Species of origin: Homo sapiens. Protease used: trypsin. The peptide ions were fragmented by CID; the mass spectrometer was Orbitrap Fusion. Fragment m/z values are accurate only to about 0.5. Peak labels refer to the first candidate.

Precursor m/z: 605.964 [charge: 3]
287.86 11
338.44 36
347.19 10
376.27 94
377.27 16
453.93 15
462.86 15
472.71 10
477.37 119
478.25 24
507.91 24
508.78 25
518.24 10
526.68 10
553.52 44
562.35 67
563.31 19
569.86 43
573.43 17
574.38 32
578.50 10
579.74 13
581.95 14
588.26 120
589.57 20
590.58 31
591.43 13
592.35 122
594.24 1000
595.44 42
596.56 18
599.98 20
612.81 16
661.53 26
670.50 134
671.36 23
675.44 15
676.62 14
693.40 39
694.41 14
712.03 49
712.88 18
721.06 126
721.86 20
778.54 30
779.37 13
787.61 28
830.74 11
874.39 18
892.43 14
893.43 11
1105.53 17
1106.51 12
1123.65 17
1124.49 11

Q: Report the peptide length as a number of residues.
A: Residues: 13.

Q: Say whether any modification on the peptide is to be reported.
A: Yes, modified as follows: carbamidomethylation on C8 and a TMT 6/10/11-plex tag on K13.

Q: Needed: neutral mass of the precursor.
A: 1814.870 Da, from (m/z − 1.00728) × 3.

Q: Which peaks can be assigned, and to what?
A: 670.50 is b11++, 721.06 is b12++, 592.35 is y3, 477.37 is y2, 376.27 is y1, 562.35 is b9++, 712.03 is b12-H2O++, 693.40 is y4, 574.38 is y3-H2O, 778.54 is y11-H2O++, 787.61 is y11++, 661.53 is b11-H2O++, 478.25 is y2 13C, 377.27 is y1 13C, 694.41 is y4 13C

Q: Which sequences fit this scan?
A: EIYTHFTC[+57.0215]ATDTK[+229.1629] (confident)

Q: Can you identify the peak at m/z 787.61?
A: Identity of m/z 787.61: y11++ - the last 11 residues (YTHFTCATDTK), charge 2+.

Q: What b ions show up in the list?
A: b9, b11 and b12.

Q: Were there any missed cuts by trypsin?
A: Missed cleavages: none.

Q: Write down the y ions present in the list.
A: y1, y2, y3, y4 and y11.